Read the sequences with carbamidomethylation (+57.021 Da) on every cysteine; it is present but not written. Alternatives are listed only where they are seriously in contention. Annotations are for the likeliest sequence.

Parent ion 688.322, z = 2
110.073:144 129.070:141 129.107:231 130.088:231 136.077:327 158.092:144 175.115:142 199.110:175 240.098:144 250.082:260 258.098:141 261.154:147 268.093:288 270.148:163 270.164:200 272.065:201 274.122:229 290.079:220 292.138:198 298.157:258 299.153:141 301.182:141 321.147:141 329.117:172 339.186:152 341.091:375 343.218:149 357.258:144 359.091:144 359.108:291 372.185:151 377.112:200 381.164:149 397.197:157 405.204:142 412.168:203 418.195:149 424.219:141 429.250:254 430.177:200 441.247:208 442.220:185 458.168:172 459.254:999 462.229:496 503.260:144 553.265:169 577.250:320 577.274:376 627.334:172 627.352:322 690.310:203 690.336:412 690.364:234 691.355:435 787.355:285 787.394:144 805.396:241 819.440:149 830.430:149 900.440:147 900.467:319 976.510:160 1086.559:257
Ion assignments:
y2 261.154
y4 459.254
y6 627.352
y8 900.467
y10 1086.559
b2 290.079
b3 377.112
y1-NH3 130.088
y4-H2O 441.247
y8-NH3²⁺ 442.220
b2-H2O 272.065
b3-H2O 359.108
b4-H2O 458.168
Putative IDs:
1) ECSVLCPAPTNK - 99%
Modifications: only the fixed ones; Elemental formula: C56H94N16O20S2; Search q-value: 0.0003; Source protein: RIMS-binding protein 3 (Rimbp3, Q3V0F0); Location: 1391-1402; Precursor neutral mass: 1374.629 Da

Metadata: Sample origin: Mus musculus. Recorded for this sample: material: testis; genotype: PRSS37-EGFP knock-in heterozygous; extract: anti-GFP immunoprecipitation. Protease for the digest: trypsin. The instrument in this experiment was TripleTOF 5600.